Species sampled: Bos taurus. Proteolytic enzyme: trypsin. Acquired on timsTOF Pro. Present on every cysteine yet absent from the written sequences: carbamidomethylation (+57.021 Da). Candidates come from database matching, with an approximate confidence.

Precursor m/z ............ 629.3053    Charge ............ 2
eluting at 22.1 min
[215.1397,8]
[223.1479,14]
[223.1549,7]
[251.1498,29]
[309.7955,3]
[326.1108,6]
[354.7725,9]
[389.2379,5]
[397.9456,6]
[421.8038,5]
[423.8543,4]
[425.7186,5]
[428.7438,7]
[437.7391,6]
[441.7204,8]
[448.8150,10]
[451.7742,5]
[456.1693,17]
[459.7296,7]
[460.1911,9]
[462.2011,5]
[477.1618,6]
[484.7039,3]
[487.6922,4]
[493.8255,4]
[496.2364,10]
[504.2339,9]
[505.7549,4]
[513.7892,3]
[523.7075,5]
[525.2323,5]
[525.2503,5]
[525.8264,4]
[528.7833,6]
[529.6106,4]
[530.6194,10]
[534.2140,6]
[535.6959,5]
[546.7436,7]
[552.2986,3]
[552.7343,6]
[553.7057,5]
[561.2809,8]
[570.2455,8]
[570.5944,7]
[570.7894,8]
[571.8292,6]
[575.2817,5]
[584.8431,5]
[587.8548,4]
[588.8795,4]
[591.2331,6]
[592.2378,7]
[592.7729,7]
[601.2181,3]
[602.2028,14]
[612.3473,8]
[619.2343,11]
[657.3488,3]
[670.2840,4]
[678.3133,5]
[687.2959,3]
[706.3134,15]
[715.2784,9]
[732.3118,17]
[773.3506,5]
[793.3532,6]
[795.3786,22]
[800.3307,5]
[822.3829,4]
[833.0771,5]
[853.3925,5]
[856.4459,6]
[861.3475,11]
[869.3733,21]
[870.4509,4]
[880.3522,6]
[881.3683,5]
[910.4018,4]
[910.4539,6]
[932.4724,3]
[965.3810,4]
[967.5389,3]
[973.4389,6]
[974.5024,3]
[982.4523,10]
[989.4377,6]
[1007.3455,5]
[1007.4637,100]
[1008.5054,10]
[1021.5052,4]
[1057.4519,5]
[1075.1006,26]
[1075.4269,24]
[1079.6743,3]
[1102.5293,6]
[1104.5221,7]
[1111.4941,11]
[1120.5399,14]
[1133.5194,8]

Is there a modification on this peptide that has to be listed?
No, none to report.

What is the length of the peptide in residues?
Peptide length = 10 residues.

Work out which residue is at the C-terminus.
Lysine, i.e. K.

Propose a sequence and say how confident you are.
HLPDNEYIEK
Probability correct: 99%
Close rivals: none close

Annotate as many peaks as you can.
[(389.2379, "y3+"), (552.2986, "y4+"), (795.3786, "y6+"), (910.4018, "y7+"), (1007.4637, "y8+"), (504.2339, "y8++"), (1120.5399, "y9+"), (251.1498, "b2+"), (706.3134, "b6+"), (869.3733, "b7+"), (982.4523, "b8+"), (1111.4941, "b9+"), (989.4377, "y8-H2O+"), (1102.5293, "y9-H2O+"), (223.1549, "a2+"), (678.3133, "a6+"), (456.1693, "int PDNE"), (619.2343, "int PDNEY"), (732.3118, "int PDNEYI")]